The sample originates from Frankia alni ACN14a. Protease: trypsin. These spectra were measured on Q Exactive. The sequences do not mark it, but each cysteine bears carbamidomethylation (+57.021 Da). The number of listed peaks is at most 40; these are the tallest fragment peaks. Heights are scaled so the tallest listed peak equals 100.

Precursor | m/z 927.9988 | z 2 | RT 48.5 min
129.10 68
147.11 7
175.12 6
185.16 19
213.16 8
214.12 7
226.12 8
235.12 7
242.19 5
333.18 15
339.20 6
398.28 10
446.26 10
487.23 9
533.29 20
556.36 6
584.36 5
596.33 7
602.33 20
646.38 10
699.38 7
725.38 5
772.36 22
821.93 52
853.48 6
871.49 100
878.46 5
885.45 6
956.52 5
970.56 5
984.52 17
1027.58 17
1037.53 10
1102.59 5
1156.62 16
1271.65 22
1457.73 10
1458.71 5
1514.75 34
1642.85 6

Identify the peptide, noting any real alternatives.
VIKGWDEGVPQLSLGEK [secure, 99%]

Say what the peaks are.
147.11 (y1) | 333.18 (y3) | 446.26 (y4) | 533.29 (y5) | 646.38 (y6) | 871.49 (y8) | 970.56 (y9) | 1027.58 (y10) | 1156.62 (y11) | 1271.65 (y12) | 1457.73 (y13) | 1514.75 (y14) | 1642.85 (y15) | 821.93 (y15^2) | 878.46 (y16^2) | 213.16 (b2) | 398.28 (b4) | 584.36 (b5) | 699.38 (b6) | 885.45 (b8) | 984.52 (b9) | 129.10 (y1-H2O) | 853.48 (y8-H2O) | 185.16 (a2) | 556.36 (a5) | 956.52 (a9) | 226.12 (internal-PQ) | 242.19 (internal-IK) | 339.20 (internal-PQL) | 487.23 (internal-KGWD)

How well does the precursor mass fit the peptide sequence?
m/z calculated: 928.0016. Resulting error: -3.1 ppm.